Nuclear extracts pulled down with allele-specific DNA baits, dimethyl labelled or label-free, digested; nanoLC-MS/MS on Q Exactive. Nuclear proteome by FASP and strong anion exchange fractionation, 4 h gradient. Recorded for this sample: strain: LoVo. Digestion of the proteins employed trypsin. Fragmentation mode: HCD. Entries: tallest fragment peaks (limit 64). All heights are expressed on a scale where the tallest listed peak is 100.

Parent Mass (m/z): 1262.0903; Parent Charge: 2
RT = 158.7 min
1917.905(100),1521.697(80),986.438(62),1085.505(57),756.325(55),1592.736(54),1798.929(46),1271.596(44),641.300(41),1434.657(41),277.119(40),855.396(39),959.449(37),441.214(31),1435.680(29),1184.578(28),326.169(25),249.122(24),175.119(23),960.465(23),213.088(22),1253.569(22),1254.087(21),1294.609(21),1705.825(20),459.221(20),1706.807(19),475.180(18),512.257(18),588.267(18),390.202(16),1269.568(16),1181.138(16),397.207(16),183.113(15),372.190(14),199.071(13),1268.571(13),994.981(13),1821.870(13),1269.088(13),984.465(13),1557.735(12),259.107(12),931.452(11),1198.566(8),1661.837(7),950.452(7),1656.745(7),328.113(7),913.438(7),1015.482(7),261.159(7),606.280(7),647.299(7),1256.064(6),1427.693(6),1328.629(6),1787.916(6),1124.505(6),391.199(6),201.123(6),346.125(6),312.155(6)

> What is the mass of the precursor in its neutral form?
The neutral mass is 2522.166 Da, from (m/z − 1.00728) × 2.

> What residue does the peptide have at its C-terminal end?
Arginine, i.e. R.

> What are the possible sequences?
EFLSEPDLASYSVVMVDEAHER - confident

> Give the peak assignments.
175.119,y1
183.113,internal-LS-H2O
201.123,internal-LS
213.088,internal-PD
249.122,a2
259.107,b2-H2O
261.159,internal-FL
277.119,b2
326.169,internal-PDL
372.190,b3-H2O
390.202,b3
397.207,internal-PDLA
441.214,y3
459.221,b4-H2O
512.257,y4
588.267,b5-H2O
606.280,b5
641.300,y5
647.299,internal-PDLASY
756.325,y6
855.396,y7
913.438,b8-H2O
931.452,b8
950.452,y17-H2O^2+
959.449,y17^2+
984.465,b9-H2O
986.438,y8
1085.505,y9
1184.578,y10
1253.569,precursor-NH3^2+
1271.596,y11
1434.657,y12
1521.697,y13
1592.736,y14
1705.825,y15
1917.905,y17

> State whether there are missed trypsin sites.
Zero missed sites.

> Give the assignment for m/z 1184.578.
The identity of the m/z 1184.578 peak is y10: the last 10 residues (VVMVDEAHER), charge 1+.

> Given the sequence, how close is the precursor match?
The calculated m/z is 1262.0890, so the error is +1.0 ppm.

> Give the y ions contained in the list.
y1, y3, y4, y5, y6, y7, y8, y9, y10, y11, y12, y13, y14, y15 and y17.